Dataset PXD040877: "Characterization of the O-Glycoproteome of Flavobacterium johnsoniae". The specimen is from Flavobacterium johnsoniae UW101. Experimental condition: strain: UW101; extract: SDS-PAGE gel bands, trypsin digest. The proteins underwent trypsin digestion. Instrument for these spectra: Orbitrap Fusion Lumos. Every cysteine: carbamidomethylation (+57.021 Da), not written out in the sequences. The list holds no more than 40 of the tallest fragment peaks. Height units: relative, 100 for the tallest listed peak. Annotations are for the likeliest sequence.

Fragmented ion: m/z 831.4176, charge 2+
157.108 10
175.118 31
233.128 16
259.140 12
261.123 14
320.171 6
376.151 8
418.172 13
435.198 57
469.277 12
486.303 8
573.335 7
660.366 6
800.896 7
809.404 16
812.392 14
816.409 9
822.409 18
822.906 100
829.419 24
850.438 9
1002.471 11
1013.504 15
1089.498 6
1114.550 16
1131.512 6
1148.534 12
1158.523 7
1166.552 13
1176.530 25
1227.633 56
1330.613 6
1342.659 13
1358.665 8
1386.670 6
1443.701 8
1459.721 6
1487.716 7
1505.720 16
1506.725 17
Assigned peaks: y1-18 (157.11) | y1 (175.12) | y2-17 (259.14) | b2 (320.17) | b3-17 (418.17) | b3 (435.20) | y4-17 (469.28) | y4 (486.30) | y5 (573.34) | y6 (660.37) | b6 (812.39) | precursor-18^2 (822.41) | precursor-17^2 (822.91) | y7 (850.44) | b7 (1002.47) | y8 (1013.50) | b8 (1089.50) | y9 (1114.55) | a9 (1148.53) | b9-18 (1158.52) | b9 (1176.53) | y10 (1227.63) | y11 (1342.66) | a11 (1358.67) | b11 (1386.67) | a12 (1459.72) | b12 (1487.72) | y12 (1505.72) | y12 M+1 (1506.73)
Possible sequences:
- RYDLTYW[+3.9949]SSPITR [very likely]
Formula: C75H112N20O23; Calculated monoisotopic mass: 1660.8209 Da; Protein: T9SS sorting signal type C domain-containing protein (Fjoh_0803, A5FLT3); Position in protein: 670-682; Species: Flavobacterium johnsoniae